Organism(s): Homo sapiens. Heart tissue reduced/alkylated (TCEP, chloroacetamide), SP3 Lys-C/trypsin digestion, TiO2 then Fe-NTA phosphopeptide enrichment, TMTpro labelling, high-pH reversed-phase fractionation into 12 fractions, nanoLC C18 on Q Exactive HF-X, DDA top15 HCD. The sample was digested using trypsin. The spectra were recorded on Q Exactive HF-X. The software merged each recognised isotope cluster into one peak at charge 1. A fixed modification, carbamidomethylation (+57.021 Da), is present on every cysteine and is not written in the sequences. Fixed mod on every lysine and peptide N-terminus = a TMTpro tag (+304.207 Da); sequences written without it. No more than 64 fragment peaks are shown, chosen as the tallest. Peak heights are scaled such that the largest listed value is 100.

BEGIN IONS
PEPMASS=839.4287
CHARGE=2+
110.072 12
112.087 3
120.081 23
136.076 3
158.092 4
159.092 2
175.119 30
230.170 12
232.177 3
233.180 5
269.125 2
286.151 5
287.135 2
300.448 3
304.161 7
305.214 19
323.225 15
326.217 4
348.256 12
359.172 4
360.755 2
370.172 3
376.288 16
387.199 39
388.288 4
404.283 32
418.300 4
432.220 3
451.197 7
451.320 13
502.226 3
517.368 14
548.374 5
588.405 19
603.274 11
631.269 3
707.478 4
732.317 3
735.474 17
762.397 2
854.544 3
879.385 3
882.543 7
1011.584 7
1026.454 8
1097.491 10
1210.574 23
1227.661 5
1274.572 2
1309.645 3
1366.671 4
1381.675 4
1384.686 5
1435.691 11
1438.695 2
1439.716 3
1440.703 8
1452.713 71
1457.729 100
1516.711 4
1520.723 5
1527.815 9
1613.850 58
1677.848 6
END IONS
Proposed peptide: VLAFFETDM(ox)ER, 0.99
Mods: oxidation on M9
Calculated monoisotopic mass: 1676.8404 Da
Precursor error: +1.4 ppm
Share of listed intensity explained: 45%
Bond coverage: 9 of 10
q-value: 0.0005
Protein match: KIF-binding protein (KIFBP, Q96EK5)
Residues whose order the peaks leave open: T7-D8
Fragment ions: imm R-NH3 (112.087), imm F (120.081), y1-NH3 (158.092), y1 (175.119), y2-H2O (286.151), y2-NH3 (287.135), y2 (304.161), intact tag (305.214), a1 (376.288), y3-CH4SO (387.199), b1 (404.283), y3 (451.197), y4-CH4SO (502.226), b2 (517.368), b3 (588.405), y5-CH4SO (603.274), a4 (707.478), y6-CH4SO (732.317), b4 (735.474), a5 (854.544), y7-CH4SO (879.385), b5 (882.543), b6 (1011.584), y8-CH4SO (1026.454), y9-CH4SO (1097.491), y10-CH4SO (1210.574), b8 (1227.661), y10 (1274.572), precursor (1677.848)